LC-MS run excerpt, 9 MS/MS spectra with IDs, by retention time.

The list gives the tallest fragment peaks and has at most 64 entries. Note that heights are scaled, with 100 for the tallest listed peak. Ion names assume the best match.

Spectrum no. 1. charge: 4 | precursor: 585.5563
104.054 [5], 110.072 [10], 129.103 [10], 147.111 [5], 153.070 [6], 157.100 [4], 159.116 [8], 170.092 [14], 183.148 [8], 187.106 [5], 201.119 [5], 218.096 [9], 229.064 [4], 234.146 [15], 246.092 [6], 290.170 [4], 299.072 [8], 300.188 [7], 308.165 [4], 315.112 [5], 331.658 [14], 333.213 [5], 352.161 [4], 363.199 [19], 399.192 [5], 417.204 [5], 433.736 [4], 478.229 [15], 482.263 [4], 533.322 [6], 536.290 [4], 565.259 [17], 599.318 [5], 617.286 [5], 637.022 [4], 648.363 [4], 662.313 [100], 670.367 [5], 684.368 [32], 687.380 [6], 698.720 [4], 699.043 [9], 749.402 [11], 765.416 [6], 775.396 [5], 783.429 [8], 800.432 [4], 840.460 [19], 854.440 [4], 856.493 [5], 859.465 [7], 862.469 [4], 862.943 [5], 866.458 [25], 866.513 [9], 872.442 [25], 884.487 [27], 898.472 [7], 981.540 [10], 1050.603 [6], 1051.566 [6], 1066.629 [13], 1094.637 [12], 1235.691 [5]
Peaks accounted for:
147.111,y1 +K
234.146,y2 +S
333.213,y3 +V
533.322,y5 +SL
648.363,y6 +D
749.402,y7 +T
482.263,y9 2+ +TL
1235.691,y12 +GKS
862.469,y16 2+
698.720,y20 3+
246.092,b2 +NM
129.103,y1-H2O
229.064,b2-NH3
315.112,b3-H2O
218.096,a2
104.054,immonium M
110.072,immonium H
Peptide matches:
1. NMSVIAHVDHGKSTLTDSLVSK, strong

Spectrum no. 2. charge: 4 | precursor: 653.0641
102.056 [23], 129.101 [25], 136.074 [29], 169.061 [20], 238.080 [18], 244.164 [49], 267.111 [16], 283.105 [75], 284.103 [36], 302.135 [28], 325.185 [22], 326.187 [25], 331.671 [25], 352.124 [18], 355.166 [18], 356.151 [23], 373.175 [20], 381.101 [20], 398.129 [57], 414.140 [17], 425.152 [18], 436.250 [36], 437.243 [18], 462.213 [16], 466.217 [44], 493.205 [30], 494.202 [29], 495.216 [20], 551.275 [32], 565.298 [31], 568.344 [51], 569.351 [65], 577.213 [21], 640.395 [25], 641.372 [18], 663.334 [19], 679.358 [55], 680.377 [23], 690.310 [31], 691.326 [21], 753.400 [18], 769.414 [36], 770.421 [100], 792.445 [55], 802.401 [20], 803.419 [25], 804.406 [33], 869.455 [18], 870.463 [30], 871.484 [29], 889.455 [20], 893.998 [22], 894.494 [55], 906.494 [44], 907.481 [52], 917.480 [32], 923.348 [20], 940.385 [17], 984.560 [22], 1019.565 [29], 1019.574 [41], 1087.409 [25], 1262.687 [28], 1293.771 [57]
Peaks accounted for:
551.275,y5
679.358,y6 +K
792.445,y7 +L
906.494,y8 +N
1019.574,y9 +I
1262.687,y12 +SGV
129.101,y1-H2O
331.671,y6-NH3 2+
889.455,y8-NH3
169.061,b2-H2O
283.105,b3-H2O
398.129,b4-H2O
940.385,b8-H2O
1087.409,b9-H2O
102.056,a1
136.074,immonium Y
Peptide matches:
1. EGNDLYHEM[Oxidation]IESGVINLKDTTSK, strong

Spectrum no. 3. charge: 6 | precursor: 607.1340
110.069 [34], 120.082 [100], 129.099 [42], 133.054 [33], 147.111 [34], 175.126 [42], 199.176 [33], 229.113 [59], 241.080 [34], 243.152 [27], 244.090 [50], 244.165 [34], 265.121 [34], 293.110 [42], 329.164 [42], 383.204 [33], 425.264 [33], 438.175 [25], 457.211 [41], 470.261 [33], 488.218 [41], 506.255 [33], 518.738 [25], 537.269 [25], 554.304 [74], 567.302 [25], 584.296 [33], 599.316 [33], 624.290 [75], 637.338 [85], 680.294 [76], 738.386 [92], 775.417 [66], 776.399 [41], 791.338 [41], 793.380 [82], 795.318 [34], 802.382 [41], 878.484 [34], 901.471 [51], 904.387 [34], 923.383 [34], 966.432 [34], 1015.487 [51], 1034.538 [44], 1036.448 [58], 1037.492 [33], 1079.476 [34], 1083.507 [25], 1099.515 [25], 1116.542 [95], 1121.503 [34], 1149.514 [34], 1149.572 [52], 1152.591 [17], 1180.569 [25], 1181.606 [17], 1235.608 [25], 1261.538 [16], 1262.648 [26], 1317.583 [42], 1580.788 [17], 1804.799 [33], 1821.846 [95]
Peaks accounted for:
425.264,y3 +HIR
554.304,y4 +E
802.382,y6 +TM[Oxidation]
1079.476,y8 +NY
1317.583,y10 +HT
1821.846,y14
470.261,b4
518.738,b9 2+
1149.572,b10 +L
1262.648,b11 +I
537.269,y4-NH3
637.338,y5-CH4SO
738.386,y6-CH4SO
1116.542,y9-CH4SO
1804.799,y14-NH3
1015.487,y16-H2O 2+
1152.591,b20-NH3 2+
438.175,int(GDHQ)
110.069,immonium H
120.082,immonium F
Peptide matches:
1. IDQLEGDHQLIQEALIFDNKHTNYTM[Oxidation]EHIR, strong

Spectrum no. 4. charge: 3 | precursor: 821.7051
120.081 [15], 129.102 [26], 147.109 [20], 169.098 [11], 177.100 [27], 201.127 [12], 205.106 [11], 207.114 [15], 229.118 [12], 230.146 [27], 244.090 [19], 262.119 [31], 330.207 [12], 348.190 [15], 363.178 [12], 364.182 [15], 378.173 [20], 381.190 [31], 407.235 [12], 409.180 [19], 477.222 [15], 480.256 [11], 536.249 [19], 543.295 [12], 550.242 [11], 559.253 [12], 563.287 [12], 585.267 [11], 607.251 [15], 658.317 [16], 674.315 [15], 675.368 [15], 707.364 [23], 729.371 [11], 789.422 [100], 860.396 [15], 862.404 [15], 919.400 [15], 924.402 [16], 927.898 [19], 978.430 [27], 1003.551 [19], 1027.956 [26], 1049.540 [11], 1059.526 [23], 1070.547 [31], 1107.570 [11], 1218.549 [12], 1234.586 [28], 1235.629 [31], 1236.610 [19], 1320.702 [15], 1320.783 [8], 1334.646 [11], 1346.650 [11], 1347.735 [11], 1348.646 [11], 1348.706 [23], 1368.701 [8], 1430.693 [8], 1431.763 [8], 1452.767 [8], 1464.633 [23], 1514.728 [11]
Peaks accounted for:
536.249,y5
924.402,y9
1464.633,y14
927.898,y17 2+ +FEN
978.430,y18 2+ +T
1027.956,y19 2+ +V
262.119,b3 +GFG
409.180,b4 +F
129.102,y1-H2O
860.396,y9-CH4SO
1059.526,y11-CH4SO
919.400,y17-NH3 2+
177.100,a2
381.190,a4
348.190,int(FVT)
120.081,immonium F
Peptide matches:
1. GFGFVTFENPEDAKDAMAAM[Oxidation]NGK, strong

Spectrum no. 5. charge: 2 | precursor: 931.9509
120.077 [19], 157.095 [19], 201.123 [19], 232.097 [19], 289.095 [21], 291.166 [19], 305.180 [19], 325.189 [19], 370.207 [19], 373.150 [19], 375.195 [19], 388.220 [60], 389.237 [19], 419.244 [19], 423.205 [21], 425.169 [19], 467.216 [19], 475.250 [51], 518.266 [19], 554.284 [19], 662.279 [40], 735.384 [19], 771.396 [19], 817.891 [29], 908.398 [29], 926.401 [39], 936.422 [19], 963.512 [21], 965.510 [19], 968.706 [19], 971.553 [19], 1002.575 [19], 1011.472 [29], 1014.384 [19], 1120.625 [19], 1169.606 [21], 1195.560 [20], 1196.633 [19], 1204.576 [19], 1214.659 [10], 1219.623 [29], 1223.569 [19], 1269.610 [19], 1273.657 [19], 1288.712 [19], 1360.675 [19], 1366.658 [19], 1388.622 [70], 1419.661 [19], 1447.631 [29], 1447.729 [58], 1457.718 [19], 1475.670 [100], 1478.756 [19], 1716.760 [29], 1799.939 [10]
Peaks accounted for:
291.166,y3 +SGK
388.220,y4 +P
475.250,y5 +S
926.401,b8
1388.622,b12
1475.670,b13 +S
1716.760,b16 +PSG
370.207,y4-H2O
908.398,b8-H2O
1223.569,b11-H2O
Peptide matches:
1. [Acetyl]-ADRGYSFSLTTFSPSGK, strong

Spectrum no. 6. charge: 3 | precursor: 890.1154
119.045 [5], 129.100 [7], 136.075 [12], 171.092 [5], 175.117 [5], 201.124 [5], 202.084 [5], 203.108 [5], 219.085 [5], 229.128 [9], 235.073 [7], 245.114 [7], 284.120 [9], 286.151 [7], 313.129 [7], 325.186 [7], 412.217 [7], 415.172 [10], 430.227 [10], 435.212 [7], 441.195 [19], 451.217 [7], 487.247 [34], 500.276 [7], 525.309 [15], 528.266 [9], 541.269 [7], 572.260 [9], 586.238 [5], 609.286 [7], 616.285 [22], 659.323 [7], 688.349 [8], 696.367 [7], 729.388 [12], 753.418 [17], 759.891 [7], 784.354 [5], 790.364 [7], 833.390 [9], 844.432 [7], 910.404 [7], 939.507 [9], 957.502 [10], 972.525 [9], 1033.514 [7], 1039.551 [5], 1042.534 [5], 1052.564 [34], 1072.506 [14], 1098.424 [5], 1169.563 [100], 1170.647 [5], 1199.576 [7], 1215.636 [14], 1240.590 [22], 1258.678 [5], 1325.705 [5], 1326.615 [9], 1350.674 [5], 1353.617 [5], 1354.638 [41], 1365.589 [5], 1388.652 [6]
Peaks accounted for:
430.227,y4
487.247,y5 +G
616.285,y6 +E
1072.506,y10
1169.563,y11 +P
1240.590,y12 +A
1354.638,y13 +N
129.100,y1-H2O
412.217,y4-H2O
284.120,int(APD)
441.195,int(PEVD)
136.075,immonium Y
Peptide matches:
1. AYIDIKAPDVDINAPEVDIEGPEGK, strong

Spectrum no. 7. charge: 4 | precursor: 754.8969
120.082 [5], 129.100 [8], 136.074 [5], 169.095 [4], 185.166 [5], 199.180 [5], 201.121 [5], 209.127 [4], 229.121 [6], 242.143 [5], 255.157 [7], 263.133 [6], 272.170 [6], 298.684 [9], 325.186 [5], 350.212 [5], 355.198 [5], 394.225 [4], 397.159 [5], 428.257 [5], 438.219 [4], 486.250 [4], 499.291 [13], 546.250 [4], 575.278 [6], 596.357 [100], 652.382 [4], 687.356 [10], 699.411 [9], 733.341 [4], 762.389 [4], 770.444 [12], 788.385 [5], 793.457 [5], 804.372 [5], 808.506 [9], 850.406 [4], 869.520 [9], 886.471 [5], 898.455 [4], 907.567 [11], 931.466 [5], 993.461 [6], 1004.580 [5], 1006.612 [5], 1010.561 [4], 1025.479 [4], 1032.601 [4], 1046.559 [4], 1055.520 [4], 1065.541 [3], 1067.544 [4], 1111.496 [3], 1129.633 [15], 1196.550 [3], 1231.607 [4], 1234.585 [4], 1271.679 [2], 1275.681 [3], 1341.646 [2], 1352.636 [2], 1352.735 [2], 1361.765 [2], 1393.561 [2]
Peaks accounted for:
272.170,y2 +PR
428.257,y4 +GV
499.291,y5 +A
596.357,y6 +P
298.684,y6 2+
808.506,y8 +VI
907.567,y9 +V
1352.735,y13
1352.636,b14
1055.520,b21 2+
355.198,b4-H2O
575.278,b6-H2O
229.121,int(EV)
325.186,int(PAGV)
136.074,immonium Y
Peptide matches:
1. ATVTGYM[Oxidation]GADQLGAALKGC[Carbamidomethyl]EVVVIPAGVPR, strong

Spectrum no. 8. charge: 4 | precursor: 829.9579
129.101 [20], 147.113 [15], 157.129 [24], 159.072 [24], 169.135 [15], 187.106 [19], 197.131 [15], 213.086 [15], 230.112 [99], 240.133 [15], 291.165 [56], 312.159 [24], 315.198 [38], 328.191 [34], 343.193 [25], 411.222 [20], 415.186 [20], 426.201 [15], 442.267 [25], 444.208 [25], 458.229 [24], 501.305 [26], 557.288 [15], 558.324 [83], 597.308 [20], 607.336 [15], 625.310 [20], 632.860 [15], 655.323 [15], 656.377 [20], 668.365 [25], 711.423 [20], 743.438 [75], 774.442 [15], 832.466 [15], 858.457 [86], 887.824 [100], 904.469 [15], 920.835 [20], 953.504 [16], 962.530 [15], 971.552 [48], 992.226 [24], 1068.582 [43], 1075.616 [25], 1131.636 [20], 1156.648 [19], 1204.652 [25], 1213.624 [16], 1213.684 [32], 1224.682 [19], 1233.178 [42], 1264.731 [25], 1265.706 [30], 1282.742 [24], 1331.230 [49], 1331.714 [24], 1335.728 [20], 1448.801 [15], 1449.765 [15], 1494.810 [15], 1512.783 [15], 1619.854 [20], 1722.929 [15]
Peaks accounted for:
147.113,y1 +K
291.165,y3 +GS
501.305,y5 +PL
558.324,y6 +G
743.438,y8 +GK
858.457,y9 +D
971.552,y10 +I
1156.648,y12 +NA
607.336,y13 2+ +G
1512.783,y16 +DAL
962.530,y20 2+
1075.616,y22 2+ +LL
1204.652,y24 2+ +EE
1233.178,y25 2+ +G
1331.230,y27 2+ +PV
887.824,y27 3+
920.835,y28 3+ +V
992.226,y30 3+ +VD
230.112,b3 +TGA
343.193,b4 +I
442.267,b5 +V
557.288,b6 +D
129.101,y1-H2O
1494.810,y16-H2O
1131.636,y23-NH3 2+
1224.682,y25-NH3 2+
1448.801,b30-NH3 2+
411.222,int(VDVP)
Peptide matches:
1. TGAIVDVPVGEELLGRVVDALGNAIDGKGPLGSK, very strong

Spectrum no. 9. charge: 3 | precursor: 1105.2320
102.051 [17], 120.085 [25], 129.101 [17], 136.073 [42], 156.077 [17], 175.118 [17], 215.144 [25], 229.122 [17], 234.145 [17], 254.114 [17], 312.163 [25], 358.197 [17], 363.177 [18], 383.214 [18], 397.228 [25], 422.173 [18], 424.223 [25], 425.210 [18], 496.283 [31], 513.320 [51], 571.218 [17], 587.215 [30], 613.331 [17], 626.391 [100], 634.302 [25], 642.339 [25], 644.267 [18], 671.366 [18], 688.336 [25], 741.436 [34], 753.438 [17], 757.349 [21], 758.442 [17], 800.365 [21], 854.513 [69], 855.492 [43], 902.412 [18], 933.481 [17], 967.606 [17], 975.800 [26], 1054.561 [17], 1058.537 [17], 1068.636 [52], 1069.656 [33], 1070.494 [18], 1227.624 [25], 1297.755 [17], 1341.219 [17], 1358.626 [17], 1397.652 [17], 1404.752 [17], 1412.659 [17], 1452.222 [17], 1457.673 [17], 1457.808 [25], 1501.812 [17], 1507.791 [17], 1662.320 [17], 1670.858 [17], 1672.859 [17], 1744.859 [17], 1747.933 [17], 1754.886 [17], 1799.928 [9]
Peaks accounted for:
175.118,y1 +R
513.320,y5
626.391,y6 +L
741.436,y7 +D
854.513,y8 +I
967.606,y9 +L
1068.636,y10 +T
1670.858,y15
496.283,y5-NH3
129.101,a2
587.215,int(PDVC[Carbamidomethyl]D)
Peptide matches:
1. GVGISDDLITLEVM[Oxidation]SPDVC[Carbamidomethyl]DLTLIDLPGIAR, strong

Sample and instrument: The sample comes from Cyprinus carpio. The sample: material: skin mucus; treatment: Ichthyophthirius multifiliis exposure by cohabitation; time: 9 days post-exposure; group: exposed 9 days. The proteins were cleaved with trypsin. Which instrument? TripleTOF 5600.